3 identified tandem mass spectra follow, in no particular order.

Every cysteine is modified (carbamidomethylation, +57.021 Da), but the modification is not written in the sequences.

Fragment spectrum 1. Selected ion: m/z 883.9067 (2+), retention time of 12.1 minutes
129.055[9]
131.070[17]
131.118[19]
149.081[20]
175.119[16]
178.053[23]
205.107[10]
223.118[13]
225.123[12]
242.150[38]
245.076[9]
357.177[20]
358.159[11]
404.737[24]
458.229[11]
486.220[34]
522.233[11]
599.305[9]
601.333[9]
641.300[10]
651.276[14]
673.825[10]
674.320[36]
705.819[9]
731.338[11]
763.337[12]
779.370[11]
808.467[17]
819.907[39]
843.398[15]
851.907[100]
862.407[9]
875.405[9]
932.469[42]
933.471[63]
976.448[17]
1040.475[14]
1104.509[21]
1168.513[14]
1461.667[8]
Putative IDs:
1. LQDEIQNM[Oxidation]KEEM[Oxidation]AR 99%
Modifications: oxidation on M8 and oxidation on M12
Protein match: Vimentin (VIM, P08670)
Measured neutral mass: 1765.799 Da
Fragment assignments: {"y1": 175.119, "b2-NH3": 225.123, "b2": 242.150, "b3": 357.177, "internal DEI": 358.159, "b4": 486.220, "y4": 522.233, "b5": 599.305, "y10^2": 641.300, "y5": 651.276, "y11-CH4SO^2": 673.825, "y11^2": 705.819, "y12-CH4SO^2": 731.338, "y12^2": 763.337, "y6": 779.370, "prec-CH4SO^2": 851.907, "y7-CH4SO": 862.407, "y8-CH4SO": 976.448, "y9-CH4SO": 1104.509, "y9": 1168.513, "y12-CH4SO": 1461.667}

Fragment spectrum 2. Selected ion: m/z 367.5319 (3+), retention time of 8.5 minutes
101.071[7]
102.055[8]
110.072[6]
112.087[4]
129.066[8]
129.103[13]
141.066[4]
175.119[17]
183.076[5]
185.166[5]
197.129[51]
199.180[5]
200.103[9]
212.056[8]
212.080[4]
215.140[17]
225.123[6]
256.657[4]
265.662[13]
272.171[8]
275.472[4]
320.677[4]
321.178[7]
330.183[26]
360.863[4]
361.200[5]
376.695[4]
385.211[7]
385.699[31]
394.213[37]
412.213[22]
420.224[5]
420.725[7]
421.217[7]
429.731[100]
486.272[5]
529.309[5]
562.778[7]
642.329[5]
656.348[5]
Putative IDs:
1. ELAQEQARR 99%
Modifications: none
Protein match: Plectin (PLEC, Q15149)
Measured neutral mass: 1099.574 Da
Fragment assignments: {"Imm-Q": 101.071, "a1": 102.055, "Imm-R-NH3": 112.087, "y1": 175.119, "internal AQ": 200.103, "a2": 215.140, "b2-H2O": 225.123, "y4^2": 265.662, "y5-H2O^2": 321.178, "y5^2": 330.183, "y6-H2O^2": 385.211, "y6-NH3^2": 385.699, "y6^2": 394.213, "y7-H2O^2": 420.725, "y7-NH3^2": 421.217, "y7^2": 429.731, "y8^2": 486.272, "y5-NH3": 642.329}

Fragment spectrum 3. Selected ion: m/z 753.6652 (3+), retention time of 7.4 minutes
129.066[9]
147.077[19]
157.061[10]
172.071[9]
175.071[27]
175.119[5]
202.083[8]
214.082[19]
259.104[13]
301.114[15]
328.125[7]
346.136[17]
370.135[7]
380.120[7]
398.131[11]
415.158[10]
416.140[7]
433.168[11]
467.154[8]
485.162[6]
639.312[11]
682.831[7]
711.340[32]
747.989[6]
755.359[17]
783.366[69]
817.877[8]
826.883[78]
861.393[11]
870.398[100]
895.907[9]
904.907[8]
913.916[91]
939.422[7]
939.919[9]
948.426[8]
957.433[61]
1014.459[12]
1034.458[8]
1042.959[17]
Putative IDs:
1. SSGNSSSSGSGSGSTSAGSSSPGARR 90%
Modifications: none
Protein match: Aspartyl/asparaginyl beta-hydroxylase (ASPH, Q12797)
Measured neutral mass: 2257.974 Da
Fragment assignments: {"internal AG": 129.066, "a2": 147.077, "b2-H2O": 157.061, "internal GN": 172.071, "b2": 175.071, "y1": 175.119, "internal NS": 202.083, "b3-H2O": 214.082, "internal SGN": 259.104, "b4-H2O": 328.125, "b4": 346.136, "b5-H2O": 415.158, "b5-NH3": 416.140, "b5": 433.168, "y14^2": 639.312, "y15^2": 682.831, "y16^2": 711.340, "prec-NH3^3": 747.989, "y18^2": 783.366, "y19-H2O^2": 817.877, "y19^2": 826.883, "y20-H2O^2": 861.393, "y20^2": 870.398, "y21-H2O^2": 904.907, "y21^2": 913.916, "y22-H2O^2": 948.426, "y22^2": 957.433, "y23^2": 1014.459, "y24-NH3^2": 1034.458}

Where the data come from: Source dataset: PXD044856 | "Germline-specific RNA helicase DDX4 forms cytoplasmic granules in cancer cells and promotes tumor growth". Origin (species): Homo sapiens. The study examines the germline-specific RNA helicase DDX4, which forms cytoplasmic ribonucleoprotein granules in tumors, and identifies its interacting proteins. DDX4 was immunoprecipitated in duplicate and compared with a control IgG immunoprecipitation, followed by LC-MS/MS. Digestion: trypsin. Fragmentation was carried out by HCD, with LTQ Orbitrap Elite as the instrument.